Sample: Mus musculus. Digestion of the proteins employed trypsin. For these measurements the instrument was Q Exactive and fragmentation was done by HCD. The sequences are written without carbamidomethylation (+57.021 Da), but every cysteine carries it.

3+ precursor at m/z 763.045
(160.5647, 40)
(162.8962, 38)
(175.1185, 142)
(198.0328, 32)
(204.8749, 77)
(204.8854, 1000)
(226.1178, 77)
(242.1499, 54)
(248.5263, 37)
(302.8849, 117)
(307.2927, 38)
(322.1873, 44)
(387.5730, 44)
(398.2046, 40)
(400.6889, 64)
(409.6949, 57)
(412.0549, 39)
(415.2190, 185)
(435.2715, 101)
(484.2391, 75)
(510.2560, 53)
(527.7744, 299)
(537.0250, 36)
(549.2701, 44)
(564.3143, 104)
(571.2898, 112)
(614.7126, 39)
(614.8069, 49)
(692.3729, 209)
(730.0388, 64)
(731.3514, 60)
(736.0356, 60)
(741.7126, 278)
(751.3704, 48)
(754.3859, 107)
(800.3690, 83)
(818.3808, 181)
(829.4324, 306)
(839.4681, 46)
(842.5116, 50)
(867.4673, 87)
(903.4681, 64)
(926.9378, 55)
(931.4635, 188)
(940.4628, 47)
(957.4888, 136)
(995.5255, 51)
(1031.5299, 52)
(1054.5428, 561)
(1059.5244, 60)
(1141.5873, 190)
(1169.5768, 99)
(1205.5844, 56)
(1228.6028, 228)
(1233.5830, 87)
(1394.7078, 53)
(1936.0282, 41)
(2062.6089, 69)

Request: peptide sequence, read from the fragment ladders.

Precursor: m/z 763.045; charge: 3+; neutral mass: 2286.113 Da.

From the C-terminus, the y series, with water plus one proton (19.018) as its origin:
y1 175.1185: +156.1007 = R
y2 322.1873: +147.0688 = F
y3 435.2715: +113.0842 = L/I
y4 564.3143: +129.0428 = E
y5 692.3729: +128.0586 = Q
y6 829.4324: +137.0595 = H
y7 957.4888: +128.0564 = Q
y8 1054.5428: +97.0540 = P
y10 1228.6028: +174.0600 = possibly S + S
Last y ion to MH+: 1058.52 = residues not identified by this step

b series (read from the N-terminus; start 1.007, a proton):
b? 731.3514: +730.3441 = residues not identified by this step
b? 818.3808: +87.0294 = S
b? 931.4635: +113.0827 = L/I
b? 1059.5244: +128.0609 = Q
b? 1233.5830: +174.0586 = possibly S + S

These singly charged ions give only part of the sequence: {730.3441}SLQ{174.0586}PQHQELFR. Read L as L or I.

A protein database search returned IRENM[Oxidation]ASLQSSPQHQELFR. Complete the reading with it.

- IRENM[Oxidation]A: calculated 730.343, observed 730.3441
- SS: calculated 174.064, observed 174.0586
Total: 2286.118 Da calculated, 2286.113 Da from the precursor.

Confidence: 0.99
Peak annotations: 175.1185 = y1, 226.1178 = int PQ, 242.1499 = int LQ, 322.1873 = y2, 400.6889 = b7-18^2, 409.6949 = b7^2, 415.2190 = y6^2, 435.2715 = y3, 527.7744 = y8^2, 564.3143 = y4, 571.2898 = y9^2, 614.8069 = y10^2, 692.3729 = y5, 731.3514 = b6, 741.7126 = p-64^3, 754.3859 = b7-64, 800.3690 = b7-18, 818.3808 = b7, 829.4324 = y6, 867.4673 = b8-64, 903.4681 = a8, 926.9378 = b16^2, 931.4635 = b8, 940.4628 = y7-17, 957.4888 = y7, 995.5255 = b9-64, 1031.5299 = a9, 1054.5428 = y8, 1059.5244 = b9, 1228.6028 = y10, 1233.5830 = b11, 1394.7078 = b13-64